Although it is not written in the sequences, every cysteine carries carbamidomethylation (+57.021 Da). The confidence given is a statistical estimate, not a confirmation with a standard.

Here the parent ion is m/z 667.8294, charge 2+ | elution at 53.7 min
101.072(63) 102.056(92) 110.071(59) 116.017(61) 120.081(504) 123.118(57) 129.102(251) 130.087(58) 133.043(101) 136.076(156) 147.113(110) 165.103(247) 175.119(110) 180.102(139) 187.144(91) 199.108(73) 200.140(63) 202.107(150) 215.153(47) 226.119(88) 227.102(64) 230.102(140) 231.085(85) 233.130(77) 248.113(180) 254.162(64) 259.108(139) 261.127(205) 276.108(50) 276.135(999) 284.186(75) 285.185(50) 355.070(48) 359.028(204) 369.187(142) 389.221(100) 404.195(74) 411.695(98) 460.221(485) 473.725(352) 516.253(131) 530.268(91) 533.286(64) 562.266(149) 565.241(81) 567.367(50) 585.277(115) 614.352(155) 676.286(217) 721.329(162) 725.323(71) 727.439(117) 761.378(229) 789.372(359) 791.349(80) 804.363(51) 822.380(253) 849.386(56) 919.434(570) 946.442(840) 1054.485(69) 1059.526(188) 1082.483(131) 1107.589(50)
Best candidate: FQLPQGVTCER
Confidence: 99%
Mods: only the fixed ones; Molecular formula: C57H91N17O18S; Intensity explained: 37%; Observed mass: 1333.644 Da; Residues whose order the peaks leave open: F1-Q2, G6-V7, T8-E10
Ions assigned: b2 (276.135), y8 (946.442), Imm-F (120.081), y8(2+) (473.725), y9 (1059.526), y6 (721.329), b2-NH3 (259.108), y1 (175.119), Imm-C(cam) (133.043), b3 (389.221), Imm-E (102.056), y9(2+) (530.268), y4 (565.241), Imm-Q (101.072), y7 (849.386)

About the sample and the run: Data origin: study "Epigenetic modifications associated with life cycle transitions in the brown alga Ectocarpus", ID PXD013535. The sample was taken from Ectocarpus siliculosus. Sample conditions: strain: Ec32; material: histones from isolated nuclei; extract: acid-extracted histones, SDS-PAGE gel band, protease digest. The digestion used trypsin. Data were collected with HCD fragmentation on Q Exactive HF-X.